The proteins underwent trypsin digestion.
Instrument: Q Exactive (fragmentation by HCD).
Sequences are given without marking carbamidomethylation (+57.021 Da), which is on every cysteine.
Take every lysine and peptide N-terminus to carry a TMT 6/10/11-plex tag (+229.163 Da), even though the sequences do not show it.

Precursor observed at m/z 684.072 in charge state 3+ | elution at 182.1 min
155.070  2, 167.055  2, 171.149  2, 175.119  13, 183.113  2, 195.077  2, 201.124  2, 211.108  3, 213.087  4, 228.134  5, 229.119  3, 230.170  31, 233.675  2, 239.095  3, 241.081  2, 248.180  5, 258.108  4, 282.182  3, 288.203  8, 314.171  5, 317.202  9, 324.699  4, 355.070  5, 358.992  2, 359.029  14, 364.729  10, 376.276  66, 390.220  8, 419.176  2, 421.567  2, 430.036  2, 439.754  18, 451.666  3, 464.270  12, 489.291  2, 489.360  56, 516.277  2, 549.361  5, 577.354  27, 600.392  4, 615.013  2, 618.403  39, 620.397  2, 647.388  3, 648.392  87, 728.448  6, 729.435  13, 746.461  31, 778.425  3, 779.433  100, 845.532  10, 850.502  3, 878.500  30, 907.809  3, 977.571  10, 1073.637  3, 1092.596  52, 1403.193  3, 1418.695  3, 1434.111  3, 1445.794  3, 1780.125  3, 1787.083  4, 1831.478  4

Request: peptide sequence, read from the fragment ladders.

The precursor, m/z 684.072 with charge state 3+, has neutral mass 2049.194 Da.

The y series goes from the C-terminus, and its starting value is water plus a proton (19.018):
y1 376.276: +357.258 = K(+229.16)
y2 489.360: +113.084 = L/I
y3 618.403: +129.043 = E
y4 746.461: +128.058 = Q
y5 845.532: +99.071 = V
y7 1073.637: +228.105 = a gap that could be D + L/I, or E + V, or M + P, or N + N
Last y ion to MH+: 976.56 = a gap (residues unknown)

The b ladder begins at 1.007 (a proton) and is read from the N-terminus:
b1 317.202: +316.195 = S with the terminal +229.16
b2 464.270: +147.068 = F
b3 577.354: +113.084 = L/I
b4 648.392: +71.038 = A
b5 779.433: +131.041 = M
b6 878.500: +99.067 = V
b7 977.571: +99.071 = V
b8 1092.596: +115.025 = D

The complement of y 845.532 lies 113.08 from b 1092.596: L/I

The peptide that matches is SFLAMVVDIVQELK, with a calculated mass of 2049.195 Da. Note that the steps do not separate L from I.

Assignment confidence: secure, 99%
What each peak is: 779.433 b5, 648.392 b4, 376.276 y1, 489.360 y2, 1092.596 b8, 618.403 y3, 230.170 tag ion, 746.461 y4, 878.500 b6, 577.354 b3, 729.435 y4-NH3, 464.270 b2, 977.571 b7, 364.729 y4-H2O^2, 845.532 y5, 317.202 b1, 728.448 y4-H2O, 314.171 VVD internal, 549.361 a3, 228.134 VQ internal, 258.108 QE internal, 600.392 y3-H2O, 1073.637 y7, 850.502 a6, 229.119 DI internal, 201.124 DI-CO internal, 620.397 a4